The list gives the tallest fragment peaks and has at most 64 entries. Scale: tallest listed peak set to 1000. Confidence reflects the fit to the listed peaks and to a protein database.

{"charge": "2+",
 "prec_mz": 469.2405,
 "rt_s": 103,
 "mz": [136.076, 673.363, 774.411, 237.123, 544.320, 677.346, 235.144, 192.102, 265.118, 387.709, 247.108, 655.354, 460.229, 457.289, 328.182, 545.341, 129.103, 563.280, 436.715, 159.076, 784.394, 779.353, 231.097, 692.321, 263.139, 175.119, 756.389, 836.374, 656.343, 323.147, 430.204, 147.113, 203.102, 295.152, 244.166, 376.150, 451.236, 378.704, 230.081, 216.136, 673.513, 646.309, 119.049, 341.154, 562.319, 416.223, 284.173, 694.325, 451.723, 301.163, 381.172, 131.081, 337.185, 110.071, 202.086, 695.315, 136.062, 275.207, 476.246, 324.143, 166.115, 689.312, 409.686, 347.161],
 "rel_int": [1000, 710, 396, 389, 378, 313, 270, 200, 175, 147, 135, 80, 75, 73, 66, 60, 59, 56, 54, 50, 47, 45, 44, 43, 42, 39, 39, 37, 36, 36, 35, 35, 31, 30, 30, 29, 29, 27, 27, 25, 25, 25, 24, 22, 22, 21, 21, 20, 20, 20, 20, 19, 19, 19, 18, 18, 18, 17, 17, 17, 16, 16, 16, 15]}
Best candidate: YTESGRPK
Conf.: 99%
Alternatives: none
Elemental formula: C40H64N12O14
Mass error: -0.1 ppm
Bonds covered: 6 of 7
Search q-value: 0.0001
Observed mass: 936.466 Da
Residues whose order the peaks leave open: G5-R6
Peak assignments:
y1-H2O	129.103
imm. Y	136.076
y1	147.113
int(TE-CO)	203.102
int(TE)	231.097
a2	237.123
y2	244.166
b2-H2O	247.108
b2	265.118
int(SGR)	301.163
y6-H2O²⁺	328.182
y6²⁺	337.185
b3-H2O	376.150
y7-H2O²⁺	378.704
y7²⁺	387.709
int(ESGR)	430.204
y4	457.289
y5	544.320
y6-H2O	655.354
y6-NH3	656.343
y6	673.363
y7	774.411
Another precursor seems to contribute: TGSESSVDR, 2+, precursor 469.21. Ions: b2 159.076, y1 175.119, y4 476.246, y5 563.280, y6 692.321, y7 779.353, y8 836.374

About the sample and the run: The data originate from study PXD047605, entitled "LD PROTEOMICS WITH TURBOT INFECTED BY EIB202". The sample was taken from Scophthalmus maximus. Turbot were injected intraperitoneally with PBS, live Edwardsiella piscicida EIB202, or inactivated EIB202 to test how immune stimulation changes the liver lipid droplet proteome. Liver lipid droplets were isolated 48 hours after injection and analysed by label-free quantitative proteomics. Experimental condition: material: liver lipid droplets; time: 48 hours post-injection; treatment: PBS injection (control). Digestion was done with trypsin. Measured on Q Exactive HF (HCD).